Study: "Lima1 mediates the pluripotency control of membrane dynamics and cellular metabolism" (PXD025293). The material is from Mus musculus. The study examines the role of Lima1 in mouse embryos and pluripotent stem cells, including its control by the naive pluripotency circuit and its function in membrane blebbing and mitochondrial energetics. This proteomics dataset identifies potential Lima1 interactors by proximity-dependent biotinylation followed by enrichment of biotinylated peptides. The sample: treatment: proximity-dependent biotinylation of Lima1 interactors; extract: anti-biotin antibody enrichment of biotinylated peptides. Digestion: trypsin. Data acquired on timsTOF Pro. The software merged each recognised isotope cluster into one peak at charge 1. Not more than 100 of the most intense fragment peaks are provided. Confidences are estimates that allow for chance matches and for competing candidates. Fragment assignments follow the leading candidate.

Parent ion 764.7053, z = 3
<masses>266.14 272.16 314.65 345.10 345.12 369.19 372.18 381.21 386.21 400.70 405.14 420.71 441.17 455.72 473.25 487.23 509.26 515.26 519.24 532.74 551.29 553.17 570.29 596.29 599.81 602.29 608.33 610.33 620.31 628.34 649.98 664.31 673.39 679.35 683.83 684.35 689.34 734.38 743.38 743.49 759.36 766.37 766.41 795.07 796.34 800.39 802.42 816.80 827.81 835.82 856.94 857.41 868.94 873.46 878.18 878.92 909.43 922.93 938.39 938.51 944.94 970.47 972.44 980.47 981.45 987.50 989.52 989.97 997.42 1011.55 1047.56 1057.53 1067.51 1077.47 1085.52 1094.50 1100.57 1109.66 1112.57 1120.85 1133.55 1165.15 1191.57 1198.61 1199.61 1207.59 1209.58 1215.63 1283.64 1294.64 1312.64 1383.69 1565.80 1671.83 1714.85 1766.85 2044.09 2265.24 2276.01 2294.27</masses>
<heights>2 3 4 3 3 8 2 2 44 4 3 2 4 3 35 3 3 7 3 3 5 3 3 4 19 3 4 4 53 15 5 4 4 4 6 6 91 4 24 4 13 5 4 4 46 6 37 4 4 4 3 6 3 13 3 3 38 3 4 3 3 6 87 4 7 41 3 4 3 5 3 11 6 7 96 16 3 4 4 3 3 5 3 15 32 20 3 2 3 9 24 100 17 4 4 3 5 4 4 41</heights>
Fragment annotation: no assignments
Sequence: none found